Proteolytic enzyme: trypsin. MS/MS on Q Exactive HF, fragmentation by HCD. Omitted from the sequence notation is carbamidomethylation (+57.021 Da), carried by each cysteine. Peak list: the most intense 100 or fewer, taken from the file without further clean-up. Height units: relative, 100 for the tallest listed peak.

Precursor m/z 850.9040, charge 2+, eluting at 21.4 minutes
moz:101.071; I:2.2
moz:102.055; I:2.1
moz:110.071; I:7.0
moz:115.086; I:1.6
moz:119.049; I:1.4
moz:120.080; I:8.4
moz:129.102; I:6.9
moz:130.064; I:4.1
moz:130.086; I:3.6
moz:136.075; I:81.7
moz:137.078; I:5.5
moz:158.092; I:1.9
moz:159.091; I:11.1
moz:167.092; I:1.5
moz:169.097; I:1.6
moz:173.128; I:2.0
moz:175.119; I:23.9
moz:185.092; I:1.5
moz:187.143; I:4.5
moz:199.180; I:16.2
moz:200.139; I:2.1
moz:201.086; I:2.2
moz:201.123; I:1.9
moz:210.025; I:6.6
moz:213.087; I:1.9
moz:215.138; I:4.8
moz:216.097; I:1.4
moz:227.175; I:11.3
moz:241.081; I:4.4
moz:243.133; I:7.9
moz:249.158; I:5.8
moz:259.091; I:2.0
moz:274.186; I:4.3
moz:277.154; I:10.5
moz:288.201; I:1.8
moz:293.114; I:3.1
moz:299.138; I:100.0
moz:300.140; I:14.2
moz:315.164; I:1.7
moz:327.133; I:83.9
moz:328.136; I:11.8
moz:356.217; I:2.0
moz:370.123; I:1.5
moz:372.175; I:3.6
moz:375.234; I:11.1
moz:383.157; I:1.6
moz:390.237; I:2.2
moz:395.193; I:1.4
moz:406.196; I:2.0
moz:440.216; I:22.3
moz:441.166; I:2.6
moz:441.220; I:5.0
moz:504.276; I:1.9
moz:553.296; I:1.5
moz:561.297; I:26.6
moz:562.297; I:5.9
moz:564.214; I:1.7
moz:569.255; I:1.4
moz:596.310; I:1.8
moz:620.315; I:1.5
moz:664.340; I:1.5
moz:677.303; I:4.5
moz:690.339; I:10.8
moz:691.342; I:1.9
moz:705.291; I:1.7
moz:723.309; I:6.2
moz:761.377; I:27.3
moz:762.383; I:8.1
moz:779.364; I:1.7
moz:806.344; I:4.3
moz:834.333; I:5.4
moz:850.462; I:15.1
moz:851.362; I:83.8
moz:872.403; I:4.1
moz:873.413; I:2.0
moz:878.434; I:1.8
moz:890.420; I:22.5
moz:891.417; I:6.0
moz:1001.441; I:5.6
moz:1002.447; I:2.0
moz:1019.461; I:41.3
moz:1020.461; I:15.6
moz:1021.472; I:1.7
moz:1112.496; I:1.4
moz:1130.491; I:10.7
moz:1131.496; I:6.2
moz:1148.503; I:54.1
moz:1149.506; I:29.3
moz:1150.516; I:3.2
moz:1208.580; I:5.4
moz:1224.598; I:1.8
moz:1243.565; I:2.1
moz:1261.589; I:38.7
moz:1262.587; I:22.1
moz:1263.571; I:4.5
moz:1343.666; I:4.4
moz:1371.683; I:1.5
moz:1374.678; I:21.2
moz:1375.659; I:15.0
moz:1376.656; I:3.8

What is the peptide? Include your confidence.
{"YYLLEEEAEGETVR": 0.99}

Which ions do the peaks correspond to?
175.119 y1, 274.186 y2, 375.234 y3, 504.276 y4, 561.297 y5, 690.339 y6, 761.377 y7, 890.420 y8, 1019.461 y9, 1148.503 y10, 1261.589 y11, 1374.678 y12, 327.133 b2, 440.216 b3, 553.296 b4, 158.092 y1-NH3, 872.403 y8-H2O, 1130.491 y10-H2O, 1243.565 y11-H2O, 299.138 a2, 173.128 int. TV-CO, 199.180 int. LL-CO, 201.086 int. EA, 201.123 int. TV, 215.138 int. LE-CO, 227.175 int. LL, 241.081 int. EE-H2O, 243.133 int. LE, 249.158 int. YL-CO, 259.091 int. EE, 277.154 int. YL, 356.217 int. LLE, 372.175 int. LEE, 390.237 int. YLL, 102.055 Imm-E, 136.075 Imm-Y, 137.078 Imm-Y isotope, 300.140 a2 isotope, 328.136 b2 isotope, 441.220 b3 isotope, 562.297 y5 isotope, 691.342 y6 isotope, 762.383 y7 isotope, 873.413 y8-H2O isotope, 891.417 y8 isotope, 1020.461 y9 isotope, 1021.472 y9 2nd isotope, 1131.496 y10-H2O isotope, 1149.506 y10 isotope, 1150.516 y10 2nd isotope, 1262.587 y11 isotope

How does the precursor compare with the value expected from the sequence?
Calc. m/z 850.9043, error -0.4 ppm.

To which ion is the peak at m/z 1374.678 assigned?
m/z 1374.678 corresponds to y12, i.e. the last 12 residues (LLEEEAEGETVR), charge 1+.